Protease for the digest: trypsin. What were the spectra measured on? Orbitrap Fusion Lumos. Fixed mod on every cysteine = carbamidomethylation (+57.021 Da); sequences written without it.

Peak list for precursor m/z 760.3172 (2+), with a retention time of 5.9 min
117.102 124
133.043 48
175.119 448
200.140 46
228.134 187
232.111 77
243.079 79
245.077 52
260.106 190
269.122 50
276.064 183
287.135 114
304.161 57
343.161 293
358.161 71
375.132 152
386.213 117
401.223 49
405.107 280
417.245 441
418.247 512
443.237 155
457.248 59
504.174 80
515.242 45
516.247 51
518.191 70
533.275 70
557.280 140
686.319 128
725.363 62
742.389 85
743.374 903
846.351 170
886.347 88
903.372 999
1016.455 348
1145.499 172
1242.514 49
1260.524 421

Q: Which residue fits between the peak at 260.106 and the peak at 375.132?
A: Gap: 115.026 | Match: aspartate (D) | Residue mass: 115.027

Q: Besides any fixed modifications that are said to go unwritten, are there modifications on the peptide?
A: No modification to report.

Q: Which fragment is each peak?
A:
- 175.119: y1
- 386.213: y4
- 443.237: y5
- 557.280: y6
- 686.319: y7
- 846.351: y8
- 903.372: y9
- 1016.455: y10
- 1145.499: y11
- 1260.524: y12
- 260.106: b2
- 375.132: b3
- 504.174: b4
- 886.347: y9-NH3
- 1242.514: y12-H2O
- 232.111: a2
- 245.077: int DE
- 269.122: int NGP
- 276.064: int CD
- 358.161: int DEL
- 405.107: int CDE
- 518.191: int CDEL
- 133.043: imm(C(cam))

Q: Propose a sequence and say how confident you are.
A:
1. VCDELGCENGPGGR | 99%

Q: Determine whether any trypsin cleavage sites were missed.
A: No missed cleavages.

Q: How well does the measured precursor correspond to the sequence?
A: The theoretical m/z is 760.3168, which gives an error of +0.5 ppm.

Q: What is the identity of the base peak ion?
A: m/z 903.372 is assigned as y9, that is, the last 9 residues (GCENGPGGR), charge 1+.